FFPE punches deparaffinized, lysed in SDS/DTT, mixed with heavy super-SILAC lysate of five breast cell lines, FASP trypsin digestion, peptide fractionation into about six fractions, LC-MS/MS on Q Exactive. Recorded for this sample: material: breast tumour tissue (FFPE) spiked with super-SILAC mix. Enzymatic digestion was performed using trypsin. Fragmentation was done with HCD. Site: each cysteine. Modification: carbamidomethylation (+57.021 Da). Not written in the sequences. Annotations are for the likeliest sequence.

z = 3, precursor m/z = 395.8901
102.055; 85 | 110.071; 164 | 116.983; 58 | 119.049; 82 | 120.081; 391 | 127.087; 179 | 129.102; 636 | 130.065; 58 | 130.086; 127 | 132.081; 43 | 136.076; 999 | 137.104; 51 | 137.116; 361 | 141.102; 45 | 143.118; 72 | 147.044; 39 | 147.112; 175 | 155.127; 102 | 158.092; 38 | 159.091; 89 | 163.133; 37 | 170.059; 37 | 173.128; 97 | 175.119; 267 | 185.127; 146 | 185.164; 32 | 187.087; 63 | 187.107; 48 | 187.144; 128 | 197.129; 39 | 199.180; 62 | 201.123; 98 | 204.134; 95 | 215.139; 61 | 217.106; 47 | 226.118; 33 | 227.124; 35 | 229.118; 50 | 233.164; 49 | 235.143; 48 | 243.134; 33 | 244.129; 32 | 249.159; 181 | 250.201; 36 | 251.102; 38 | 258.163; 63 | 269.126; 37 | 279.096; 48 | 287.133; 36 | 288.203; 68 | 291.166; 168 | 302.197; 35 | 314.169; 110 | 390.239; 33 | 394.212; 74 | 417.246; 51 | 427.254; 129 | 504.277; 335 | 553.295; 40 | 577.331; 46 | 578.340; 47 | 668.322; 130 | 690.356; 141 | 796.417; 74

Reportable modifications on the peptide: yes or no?
No reportable modification.

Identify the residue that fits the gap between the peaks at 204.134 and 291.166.
The gap comes to 87.032. The residue that fits is serine (S), residue mass 87.032.

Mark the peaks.
y1-H2O 129.102; y1-NH3 130.086; immonium Y 136.076; y1 147.112; y2-NH3 187.107; y2 204.134; internal-VSG-H2O 226.118; internal-VSG 244.129; a2 249.159; y3 291.166; b3 390.239; y5 553.295; y6 668.322; b6 796.417

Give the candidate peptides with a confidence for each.
  YILKDYVSGK (prob. 99%)

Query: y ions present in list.
y1, y2, y3, y5 and y6.

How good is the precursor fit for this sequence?
That is an error of +3.7 ppm, since the calculated m/z is 395.8887.